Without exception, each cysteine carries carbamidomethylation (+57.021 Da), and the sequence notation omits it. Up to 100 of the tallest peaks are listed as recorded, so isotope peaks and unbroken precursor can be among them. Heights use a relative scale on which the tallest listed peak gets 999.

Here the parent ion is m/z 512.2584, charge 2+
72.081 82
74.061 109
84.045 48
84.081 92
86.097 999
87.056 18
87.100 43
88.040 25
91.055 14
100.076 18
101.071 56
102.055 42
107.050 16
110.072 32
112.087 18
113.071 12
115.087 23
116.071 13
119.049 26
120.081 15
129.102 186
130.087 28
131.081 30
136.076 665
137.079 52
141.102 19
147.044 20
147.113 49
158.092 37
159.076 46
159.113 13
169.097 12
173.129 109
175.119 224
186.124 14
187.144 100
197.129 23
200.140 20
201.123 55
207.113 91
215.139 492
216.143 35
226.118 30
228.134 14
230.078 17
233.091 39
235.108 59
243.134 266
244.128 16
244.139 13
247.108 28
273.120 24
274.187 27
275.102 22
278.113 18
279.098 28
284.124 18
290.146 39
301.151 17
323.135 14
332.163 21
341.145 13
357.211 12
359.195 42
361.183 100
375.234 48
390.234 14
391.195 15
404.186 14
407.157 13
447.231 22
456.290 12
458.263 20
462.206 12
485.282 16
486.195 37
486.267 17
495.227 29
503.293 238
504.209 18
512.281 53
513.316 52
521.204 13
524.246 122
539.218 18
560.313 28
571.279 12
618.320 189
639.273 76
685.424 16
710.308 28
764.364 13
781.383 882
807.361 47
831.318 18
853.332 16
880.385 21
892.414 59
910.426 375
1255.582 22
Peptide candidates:
1. IEYDQTVR (high, 99%)
Modifications: none
Chemical formula: C44H70N12O16
Theoretical neutral mass: 1022.5033 Da
Share of listed intensity explained: 71%
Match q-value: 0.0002
From protein: Multifunctional fusion protein (rpoA, A0A060HJ87)
Measured neutral mass: 1022.502 Da
Order not fixed by the main ion series: none
What each peak is:
72.081,imm(V)
74.061,imm(T)
84.045,imm(E-H2O)
86.097,imm(L/I)
87.100,imm(L/I) M+1
88.040,imm(D)
101.071,imm(Q)
102.055,imm(E)
112.087,imm(R-NH3)
136.076,imm(Y)
137.079,imm(Y) M+1
158.092,y1-NH3
173.129,int TV-CO
175.119,y1
201.123,int TV
215.139,a2
216.143,a2 M+1
243.134,b2
244.139,b2 M+1
274.187,y2
279.098,int YD
301.151,y5-NH3²⁺
375.234,y3
391.195,y6²⁺
407.157,int YDQ
485.282,y4-H2O
486.267,y4-NH3
503.293,y4
618.320,y5
764.364,y6-NH3
781.383,y6
892.414,y7-H2O
910.426,y7

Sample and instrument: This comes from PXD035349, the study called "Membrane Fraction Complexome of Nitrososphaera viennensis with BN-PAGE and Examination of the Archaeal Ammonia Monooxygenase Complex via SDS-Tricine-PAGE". The sample derives from Nitrososphaera viennensis EN76. Recorded for this sample: strain: EN76; material: membrane fraction; medium: freshwater medium with ammonium chloride and pyruvate; setting: continuous bioreactor culture; extract: n-dodecyl-beta-D-maltoside solubilised membrane proteins, gel bands. Proteins were subjected to digestion with trypsin. Note that the instrument was Q Exactive HF. Peaks come from MaxQuant's processed lists, in which most multiply charged fragments are given as 1+.